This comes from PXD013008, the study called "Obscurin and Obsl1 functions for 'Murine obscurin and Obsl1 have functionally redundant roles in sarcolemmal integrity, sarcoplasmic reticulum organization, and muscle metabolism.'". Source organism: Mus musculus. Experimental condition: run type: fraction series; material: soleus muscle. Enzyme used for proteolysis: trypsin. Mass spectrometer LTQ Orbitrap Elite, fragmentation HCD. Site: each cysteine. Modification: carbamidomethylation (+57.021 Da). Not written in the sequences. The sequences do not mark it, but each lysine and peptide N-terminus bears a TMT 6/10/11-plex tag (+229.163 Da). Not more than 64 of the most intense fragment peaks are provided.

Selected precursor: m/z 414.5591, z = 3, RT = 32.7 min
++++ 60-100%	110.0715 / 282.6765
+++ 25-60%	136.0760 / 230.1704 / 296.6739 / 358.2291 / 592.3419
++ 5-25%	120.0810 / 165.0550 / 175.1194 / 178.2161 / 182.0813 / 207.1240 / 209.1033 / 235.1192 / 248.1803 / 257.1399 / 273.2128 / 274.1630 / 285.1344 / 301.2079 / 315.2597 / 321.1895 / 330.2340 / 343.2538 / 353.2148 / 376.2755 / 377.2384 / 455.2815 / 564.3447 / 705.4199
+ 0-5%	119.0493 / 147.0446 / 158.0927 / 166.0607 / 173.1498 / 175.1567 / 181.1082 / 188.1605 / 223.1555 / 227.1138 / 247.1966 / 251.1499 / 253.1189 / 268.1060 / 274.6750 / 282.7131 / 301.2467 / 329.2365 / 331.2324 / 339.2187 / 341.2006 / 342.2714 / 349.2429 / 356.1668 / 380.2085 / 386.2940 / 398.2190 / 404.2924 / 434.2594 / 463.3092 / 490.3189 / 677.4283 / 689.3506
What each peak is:
182.0813,y1
253.1189,y2
358.2291,b1
455.2815,b2
592.3419,b3
296.6739,b3++
705.4199,b4
353.2148,b4++
330.2340,a1
564.3447,a3
677.4283,a4
181.1082,int(HA-CO)
207.1240,int(PH-CO)
209.1033,int(HA)
223.1555,int(HL-CO)
235.1192,int(PH)
251.1499,int(HL)
257.1399,int(FH-CO)
285.1344,int(FH)
398.2190,int(HLF)
110.0715,immonium H
120.0810,immonium F
136.0760,immonium Y
230.1704,cleaved tag
Best candidate: QPHLFHAY - high
Modified residues: only the fixed ones; Mass error: -0.1 ppm; Intensity explained: 61%; Cleavages seen: 6 of 7; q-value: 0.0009; Protein match: BAG family molecular chaperone regulator 3 (Bag3, Q9JLV1); Position in protein: 109-116; Species: Mus musculus; Precursor neutral mass: 1240.655 Da; Order not fixed by the main ion series: F5-H6